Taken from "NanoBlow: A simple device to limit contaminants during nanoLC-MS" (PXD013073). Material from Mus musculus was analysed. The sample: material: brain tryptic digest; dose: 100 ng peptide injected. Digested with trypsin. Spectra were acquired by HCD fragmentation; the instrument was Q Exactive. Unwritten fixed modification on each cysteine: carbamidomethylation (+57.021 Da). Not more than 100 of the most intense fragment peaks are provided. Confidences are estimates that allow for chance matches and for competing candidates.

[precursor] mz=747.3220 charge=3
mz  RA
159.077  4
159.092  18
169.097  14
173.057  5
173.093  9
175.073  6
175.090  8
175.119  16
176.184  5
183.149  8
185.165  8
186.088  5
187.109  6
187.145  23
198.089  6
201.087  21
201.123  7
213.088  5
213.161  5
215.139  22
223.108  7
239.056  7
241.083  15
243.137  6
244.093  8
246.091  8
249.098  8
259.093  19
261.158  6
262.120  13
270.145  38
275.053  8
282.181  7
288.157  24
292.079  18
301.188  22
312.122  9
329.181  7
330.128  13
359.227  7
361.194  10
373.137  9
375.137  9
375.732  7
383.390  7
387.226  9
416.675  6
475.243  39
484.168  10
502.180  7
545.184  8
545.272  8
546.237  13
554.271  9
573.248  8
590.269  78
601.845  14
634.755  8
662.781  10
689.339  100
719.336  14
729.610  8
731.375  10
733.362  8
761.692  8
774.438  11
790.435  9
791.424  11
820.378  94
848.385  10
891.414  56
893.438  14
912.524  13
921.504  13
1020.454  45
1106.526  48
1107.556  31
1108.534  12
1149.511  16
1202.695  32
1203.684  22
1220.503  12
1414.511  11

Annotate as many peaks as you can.
175.119 (y1) | 361.194 (y2) | 475.243 (y3) | 590.269 (y4) | 689.339 (y5) | 820.378 (y6) | 891.414 (y7) | 1020.454 (y8) | 1149.511 (y9) | 215.139 (b2) | 329.181 (b3) | 719.336 (b6) | 848.385 (b7) | 1220.503 (b11) | 573.248 (y4-NH3) | 187.145 (a2) | 301.188 (a3) | 173.057 (int GD) | 173.093 (int AE-CO) | 201.087 (int AE) | 241.083 (int EE-H2O) | 244.093 (int NE) | 259.093 (int EE) | 262.120 (int NF) | 312.122 (int AEE-H2O) | 330.128 (int AEE) | 373.137 (int NEE) | 159.092 (imm W)

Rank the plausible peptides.
TLNFNEEGDAEEAMVDNWR
How sure: firm
Next best: -

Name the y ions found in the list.
y1, y2, y3, y4, y5, y6, y7, y8 and y9.

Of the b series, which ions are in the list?
b2, b3, b6, b7 and b11.

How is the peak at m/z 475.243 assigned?
You are looking at y3 at m/z 475.243, which corresponds to the last 3 residues (NWR), charge 1+.